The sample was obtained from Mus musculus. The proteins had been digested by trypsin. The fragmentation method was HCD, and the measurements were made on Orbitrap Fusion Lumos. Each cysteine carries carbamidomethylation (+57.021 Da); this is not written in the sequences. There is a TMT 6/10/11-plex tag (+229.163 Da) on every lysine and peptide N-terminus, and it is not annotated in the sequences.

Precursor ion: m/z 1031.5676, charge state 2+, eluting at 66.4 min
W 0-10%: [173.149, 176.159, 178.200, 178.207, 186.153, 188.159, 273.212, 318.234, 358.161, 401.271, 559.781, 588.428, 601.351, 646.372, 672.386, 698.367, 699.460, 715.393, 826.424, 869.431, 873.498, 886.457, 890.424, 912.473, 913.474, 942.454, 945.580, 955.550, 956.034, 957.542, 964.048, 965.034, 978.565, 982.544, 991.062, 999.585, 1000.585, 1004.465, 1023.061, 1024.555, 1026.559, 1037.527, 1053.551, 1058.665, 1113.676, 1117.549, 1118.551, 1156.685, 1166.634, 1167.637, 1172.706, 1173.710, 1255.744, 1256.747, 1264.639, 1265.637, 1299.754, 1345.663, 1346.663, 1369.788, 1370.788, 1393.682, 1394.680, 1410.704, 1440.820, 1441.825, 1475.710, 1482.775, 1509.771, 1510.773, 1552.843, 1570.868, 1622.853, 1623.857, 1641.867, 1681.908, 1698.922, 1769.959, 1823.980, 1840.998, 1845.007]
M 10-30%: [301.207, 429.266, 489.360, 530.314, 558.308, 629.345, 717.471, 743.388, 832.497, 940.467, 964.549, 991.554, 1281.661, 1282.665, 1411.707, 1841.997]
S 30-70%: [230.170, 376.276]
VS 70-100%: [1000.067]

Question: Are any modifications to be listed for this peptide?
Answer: Yes - oxidation on M6.

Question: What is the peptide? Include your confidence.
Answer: AQEANM(+15.99)NLLDEVLK
Estimated confidence: confident

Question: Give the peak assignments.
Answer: y1 +K (376.28); y2 +L (489.36); y3 +V (588.43); y4 +E (717.47); y5 +D (832.50); y6 +L (945.58); y7 +L (1058.67); y8 +N (1172.71); b1 +A (301.21); b2 +Q (429.27); b3 +E (558.31); b4 +A (629.35); b5 +N (743.39); b6 +M(+15.99) (890.42); b7 +N (1004.47); b8 +L (1117.55); b10 +LD (1345.66); y4-H2O (699.46); y9-CH4SO (1255.74); y10-CH4SO (1369.79); y11-CH4SO (1440.82); b6-CH4SO (826.42); b7-CH4SO (940.47); b8-CH4SO (1053.55); b9-CH4SO (1166.63); b10-CH4SO (1281.66); b11-CH4SO (1410.70); b12-CH4SO (1509.77); b13-CH4SO (1622.85); a1 (273.21); a2 (401.27); a3 (530.31); a4 (601.35); a5 (715.39); parent-NH3++ (1023.06); internal LDE (358.16); whole tag (230.17); b8 13C (1118.55); b10-CH4SO 13C (1282.67); b10 13C (1346.66)

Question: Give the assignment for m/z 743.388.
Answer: m/z 743.388 represents b5, namely the first 5 residues (AQEAN), charge 1+.

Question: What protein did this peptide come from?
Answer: Alpha-aminoadipic semialdehyde synthase, mitochondrial (Aass, Q99K67), residues 115 to 128.

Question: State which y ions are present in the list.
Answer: y1, y2, y3, y4, y5, y6, y7 and y8.